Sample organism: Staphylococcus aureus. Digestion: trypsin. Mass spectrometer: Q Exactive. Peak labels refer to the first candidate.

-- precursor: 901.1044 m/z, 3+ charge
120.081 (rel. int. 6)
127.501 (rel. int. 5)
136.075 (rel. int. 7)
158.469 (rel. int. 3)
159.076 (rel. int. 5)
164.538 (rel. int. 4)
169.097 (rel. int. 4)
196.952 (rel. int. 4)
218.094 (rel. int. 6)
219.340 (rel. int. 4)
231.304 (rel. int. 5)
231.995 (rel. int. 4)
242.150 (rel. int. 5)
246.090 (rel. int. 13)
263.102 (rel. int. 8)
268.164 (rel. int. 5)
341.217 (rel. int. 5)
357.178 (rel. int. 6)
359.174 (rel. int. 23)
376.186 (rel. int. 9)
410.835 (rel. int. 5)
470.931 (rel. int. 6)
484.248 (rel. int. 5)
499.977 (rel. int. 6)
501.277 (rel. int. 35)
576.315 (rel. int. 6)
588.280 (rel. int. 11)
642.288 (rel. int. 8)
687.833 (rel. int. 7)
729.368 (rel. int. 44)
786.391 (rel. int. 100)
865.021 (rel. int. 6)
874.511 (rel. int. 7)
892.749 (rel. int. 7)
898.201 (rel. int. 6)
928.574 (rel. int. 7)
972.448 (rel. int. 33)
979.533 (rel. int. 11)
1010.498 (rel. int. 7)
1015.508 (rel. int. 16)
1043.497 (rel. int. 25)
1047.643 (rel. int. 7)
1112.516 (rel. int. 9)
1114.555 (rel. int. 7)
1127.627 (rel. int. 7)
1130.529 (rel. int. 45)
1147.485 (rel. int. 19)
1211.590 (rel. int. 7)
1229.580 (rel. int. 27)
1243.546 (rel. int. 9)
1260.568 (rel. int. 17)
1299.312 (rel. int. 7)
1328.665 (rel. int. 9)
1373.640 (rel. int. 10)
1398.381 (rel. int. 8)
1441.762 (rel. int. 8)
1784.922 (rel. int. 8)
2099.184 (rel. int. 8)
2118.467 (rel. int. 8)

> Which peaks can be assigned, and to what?
- y4, 501.277
- y6 +PM, 729.368
- y7 +G, 786.391
- y9 +AD, 972.448
- y10 +A, 1043.497
- y11 +S, 1130.529
- y12 +V, 1229.580
- y13 +V, 1328.665
- y14 +L, 1441.762
- b2 +NM, 246.090
- b3 +I, 359.174
- b6 +TGA, 588.280
- b12, 1147.485
- b13 +I, 1260.568
- b14 +L, 1373.640
- y4-NH3, 484.248
- y11-H2O, 1112.516
- y12-H2O, 1211.590
- b7-NH3, 642.288
- b13-NH3, 1243.546
- a2, 218.094
- TG internal, 159.076
- GGIL internal, 341.217

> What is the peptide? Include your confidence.
1) NMITGAAQMDGGILVVSAADGPMPQTR	0.99